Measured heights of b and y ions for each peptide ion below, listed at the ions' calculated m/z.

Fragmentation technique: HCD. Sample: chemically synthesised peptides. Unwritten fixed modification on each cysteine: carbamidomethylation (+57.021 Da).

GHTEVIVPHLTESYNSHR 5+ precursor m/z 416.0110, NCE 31
175.119;89 = y1
195.088;30 = b2
257.130;8 = y4(2+)
296.135;19 = b3
331.818;3 = y8(3+)
338.662;7 = y5(2+)
368.703;1 = b7(2+)
382.178;18 = y6(2+)
415.199;39 = y10(3+)
425.178;28 = b4
446.699;2 = y7(2+)
447.550;100 = y11(3+)
480.572;8 = y12(3+)
497.223;11 = y8(2+)
513.253;20 = y4
518.267;3 = y13(3+)
524.246;59 = b5
553.765;5 = y9(2+)
622.294;13 = y10(2+)
637.330;28 = b6
657.346;2 = b12(2+)
670.821;34 = y11(2+)
676.316;7 = y5
720.355;8 = y12(2+)
736.399;1 = b7
763.348;6 = y6
776.897;3 = y13(2+)
892.391;4 = y7
993.438;7 = y8
1106.522;5 = y9

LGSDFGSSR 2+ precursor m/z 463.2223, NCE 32
171.113;56 = b2
175.119;16 = y1
258.145;9 = b3
262.151;4 = y2
277.140;7 = y5(2+)
334.654;1 = y6(2+)
349.183;9 = y3
373.172;8 = b4
378.170;1 = y7(2+)
406.204;56 = y4
406.680;1 = y8(2+)
520.240;1 = b5
553.273;66 = y5
577.262;1 = b6
668.300;29 = y6
751.326;1 = b8
755.332;50 = y7
812.353;100 = y8

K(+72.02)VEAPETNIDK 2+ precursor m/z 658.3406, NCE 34
147.113;48 = y1
262.140;14 = y2
300.192;44 = b2
375.224;9 = y3
429.234;37 = b3
489.267;11 = y4
500.271;11 = b4
590.314;19 = y5
816.410;90 = y7
887.447;56 = y8
1016.490;100 = y9
1115.558;22 = y10

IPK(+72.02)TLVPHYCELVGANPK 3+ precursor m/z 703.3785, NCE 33
147.113;41 = y1
211.144;49 = b2
244.166;100 = y2
358.208;22 = y3
411.260;26 = b3
479.790;10 = b8(2+)
486.267;38 = y5
512.308;35 = b4
585.336;23 = y6
625.392;4 = b5
698.420;18 = y7
724.460;29 = b6
827.462;21 = y8

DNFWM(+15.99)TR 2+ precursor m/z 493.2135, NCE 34
175.119;87 = y1
230.077;100 = b2
276.167;37 = y2
305.144;4 = y4(2+)
377.146;10 = b3
423.202;89 = y3
435.700;10 = y6(2+)
609.281;99 = y4
756.350;41 = y5